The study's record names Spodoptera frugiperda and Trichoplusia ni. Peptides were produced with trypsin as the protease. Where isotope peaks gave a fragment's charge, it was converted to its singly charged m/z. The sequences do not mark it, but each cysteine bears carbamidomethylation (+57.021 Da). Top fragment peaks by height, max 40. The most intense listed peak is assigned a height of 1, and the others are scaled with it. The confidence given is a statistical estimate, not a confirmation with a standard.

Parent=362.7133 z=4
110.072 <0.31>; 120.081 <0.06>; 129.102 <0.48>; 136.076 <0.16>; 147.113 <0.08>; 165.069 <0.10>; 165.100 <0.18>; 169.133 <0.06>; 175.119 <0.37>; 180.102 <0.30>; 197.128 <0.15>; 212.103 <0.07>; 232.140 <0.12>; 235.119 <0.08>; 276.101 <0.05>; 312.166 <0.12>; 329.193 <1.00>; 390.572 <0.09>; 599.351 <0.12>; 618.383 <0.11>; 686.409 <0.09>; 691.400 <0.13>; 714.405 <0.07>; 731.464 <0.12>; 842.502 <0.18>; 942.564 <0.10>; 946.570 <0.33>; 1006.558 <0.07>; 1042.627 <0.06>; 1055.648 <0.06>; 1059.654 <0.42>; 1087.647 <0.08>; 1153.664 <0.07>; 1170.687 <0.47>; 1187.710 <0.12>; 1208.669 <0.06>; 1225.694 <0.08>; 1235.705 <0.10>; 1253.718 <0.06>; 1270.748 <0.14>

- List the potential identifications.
  LM[+15.9949]QLVRPHKPGR
How sure: 99%
Could also be: n/a

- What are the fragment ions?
  Imm-H (110.072), y3++ (165.100), y1 (175.119), b2-CH4SO (197.128), y2 (232.140), internal PH (235.119), internal M[+15.9949]Q (276.101), y3-NH3 (312.166), y3 (329.193), y6 (691.400), y8 (946.570), y9-NH3 (1042.627), b9-CH4SO (1055.648), y9 (1059.654), y10-NH3 (1170.687), y10 (1187.710), y11-CH4SO (1270.748)

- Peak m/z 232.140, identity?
  m/z 232.140 is identified as y2, representing the last 2 residues (GR), charge 1+.

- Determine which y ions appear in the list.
  y1, y2, y3, y6, y8, y9 and y10.